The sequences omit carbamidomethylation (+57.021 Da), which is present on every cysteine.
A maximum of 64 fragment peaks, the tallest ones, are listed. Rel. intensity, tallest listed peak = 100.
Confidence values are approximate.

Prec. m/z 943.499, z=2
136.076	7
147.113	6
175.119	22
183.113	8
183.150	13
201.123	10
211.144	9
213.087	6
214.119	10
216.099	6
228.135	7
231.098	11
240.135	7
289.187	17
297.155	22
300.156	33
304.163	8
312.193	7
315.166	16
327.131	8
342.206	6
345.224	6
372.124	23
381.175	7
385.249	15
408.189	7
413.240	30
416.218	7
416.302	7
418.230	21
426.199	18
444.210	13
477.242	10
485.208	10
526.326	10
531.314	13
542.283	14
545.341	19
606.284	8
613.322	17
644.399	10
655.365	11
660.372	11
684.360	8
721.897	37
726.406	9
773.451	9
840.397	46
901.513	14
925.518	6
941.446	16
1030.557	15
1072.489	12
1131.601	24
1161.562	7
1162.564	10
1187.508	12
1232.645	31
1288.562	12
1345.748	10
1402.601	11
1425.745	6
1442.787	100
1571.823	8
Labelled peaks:
ion	m/z
y(1)+ +R	175.119
y(3)+ +LK	416.302
y(4)+ +E	545.341
y(5)+ +D	660.372
y(6)+ +I	773.451
y(7)+ +Q	901.513
y(8)+ +E	1030.557
y(9)+ +T	1131.601
y(10)+ +T	1232.645
y(11)+ +L	1345.748
y(12)+ +P	1442.787
y(12)++	721.897
y(13)+ +E	1571.823
b(3)+ +GGV	214.119
b(4)+ +T	315.166
b(5)+ +E	444.210
b(4)-H2O+	297.155
b(5)-H2O+	426.199
a(5)+	416.218
internal-VT-H2O	183.113
internal-PL-CO	183.150
internal-VT	201.123
internal-PL	211.144
internal-TE-H2O	213.087
internal-TE	231.098
internal-PLT	312.193
internal-PLTT	413.240
internal-PLTTE	542.283
Leading candidate: GGVTEPLTTEQIDELKR 0.99
Modifications: none | Monoisotopic mass: 1884.9793 Da | Matched intensity: 54% | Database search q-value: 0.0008 | Precursor neutral mass: 1884.983 Da

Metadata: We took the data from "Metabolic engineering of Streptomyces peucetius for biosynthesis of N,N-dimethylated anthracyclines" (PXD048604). The sample was obtained from Streptomyces peucetius subsp. caesius. Enzyme: trypsin. Which instrument and fragmentation? Q Exactive HF and HCD.